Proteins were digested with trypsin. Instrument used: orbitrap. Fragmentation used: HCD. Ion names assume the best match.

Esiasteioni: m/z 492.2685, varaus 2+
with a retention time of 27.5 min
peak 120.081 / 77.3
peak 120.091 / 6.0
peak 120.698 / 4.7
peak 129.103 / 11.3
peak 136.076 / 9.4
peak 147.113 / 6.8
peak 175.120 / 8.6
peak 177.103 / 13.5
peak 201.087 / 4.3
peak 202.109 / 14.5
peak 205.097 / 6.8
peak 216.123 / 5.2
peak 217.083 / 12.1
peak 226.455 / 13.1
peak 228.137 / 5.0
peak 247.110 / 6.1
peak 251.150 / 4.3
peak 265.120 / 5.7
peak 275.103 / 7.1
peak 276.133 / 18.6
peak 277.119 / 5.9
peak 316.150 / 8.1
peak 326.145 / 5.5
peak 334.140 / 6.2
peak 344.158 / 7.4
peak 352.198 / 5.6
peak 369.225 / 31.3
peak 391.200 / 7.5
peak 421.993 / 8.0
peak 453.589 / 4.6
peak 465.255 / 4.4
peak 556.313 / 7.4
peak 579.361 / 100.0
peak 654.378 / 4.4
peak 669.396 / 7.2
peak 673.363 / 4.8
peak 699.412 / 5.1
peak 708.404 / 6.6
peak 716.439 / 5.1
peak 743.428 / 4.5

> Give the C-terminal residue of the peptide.
Arginine, written R.

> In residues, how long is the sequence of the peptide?
Length: 9 residues.

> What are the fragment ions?
immonium F (120.081), y(1) (175.120), GF-CO internal (177.103), GF internal (205.097), b(3) (276.133), FE internal (277.119), GFE internal (334.140), y(3)-NH3 (352.198), y(3) (369.225), y(5) (579.361), y(6) (708.404)

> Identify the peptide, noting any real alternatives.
{"AGFEPLPPR": "95%"}

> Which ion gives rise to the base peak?
At m/z 579.361: y(5), corresponding to the last 5 residues (PLPPR), charge 1+.

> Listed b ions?
b3.

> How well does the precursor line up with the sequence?
Theoretical m/z 492.2691; mass error -1.2 ppm.